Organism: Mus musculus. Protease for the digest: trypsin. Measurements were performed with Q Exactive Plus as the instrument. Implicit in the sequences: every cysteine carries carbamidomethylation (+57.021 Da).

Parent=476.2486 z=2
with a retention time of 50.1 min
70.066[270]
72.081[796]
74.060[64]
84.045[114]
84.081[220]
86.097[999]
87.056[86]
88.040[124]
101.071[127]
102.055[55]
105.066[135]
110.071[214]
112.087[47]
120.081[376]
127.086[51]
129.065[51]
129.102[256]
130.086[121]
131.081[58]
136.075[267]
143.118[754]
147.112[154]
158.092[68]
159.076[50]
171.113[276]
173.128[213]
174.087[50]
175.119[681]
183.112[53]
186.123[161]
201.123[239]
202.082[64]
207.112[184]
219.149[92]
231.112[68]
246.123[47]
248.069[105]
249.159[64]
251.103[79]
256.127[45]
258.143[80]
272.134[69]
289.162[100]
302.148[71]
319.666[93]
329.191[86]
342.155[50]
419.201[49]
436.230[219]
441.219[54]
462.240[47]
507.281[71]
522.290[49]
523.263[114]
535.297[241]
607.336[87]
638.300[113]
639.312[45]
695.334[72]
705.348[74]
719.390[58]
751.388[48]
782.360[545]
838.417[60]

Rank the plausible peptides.
#1 SLDLSFNR | 95%

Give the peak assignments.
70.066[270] [?]
72.081[796] [?]
74.060[64] [?]
84.045[114] [?]
84.081[220] [?]
86.097[999] [imm. L/I]
87.056[86] [imm. N]
88.040[124] [imm. D]
101.071[127] [?]
102.055[55] [?]
105.066[135] [?]
110.071[214] [?]
112.087[47] [imm. R-NH3]
120.081[376] [imm. F]
127.086[51] [?]
129.065[51] [?]
129.102[256] [?]
130.086[121] [?]
131.081[58] [?]
136.075[267] [?]
143.118[754] [?]
147.112[154] [?]
158.092[68] [y1-NH3+]
159.076[50] [?]
171.113[276] [?]
173.128[213] [a2+]
174.087[50] [?]
175.119[681] [y1+]
183.112[53] [b2-H2O+]
186.123[161] [?]
201.123[239] [b2+]
202.082[64] [?]
207.112[184] [?]
219.149[92] [?]
231.112[68] [?]
246.123[47] [?]
248.069[105] [?]
249.159[64] [?]
251.103[79] [?]
256.127[45] [?]
258.143[80] [?]
272.134[69] [y2-NH3+]
289.162[100] [y2+]
302.148[71] [?]
319.666[93] [?]
329.191[86] [?]
342.155[50] [?]
419.201[49] [y3-NH3+]
436.230[219] [y3+]
441.219[54] [?]
462.240[47] [?]
507.281[71] [?]
522.290[49] [?]
523.263[114] [y4+]
535.297[241] [?]
607.336[87] [?]
638.300[113] [?]
639.312[45] [?]
695.334[72] [?]
705.348[74] [?]
719.390[58] [?]
751.388[48] [?]
782.360[545] [?]
838.417[60] [?]

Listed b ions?
b2.

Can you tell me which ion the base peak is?
Ion: imm. L/I. m/z: 86.097. Corresponds to the immonium ion of leucine or isoleucine.

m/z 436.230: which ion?
The m/z 436.230 peak is y3+, meaning the last 3 residues (FNR), charge 1+.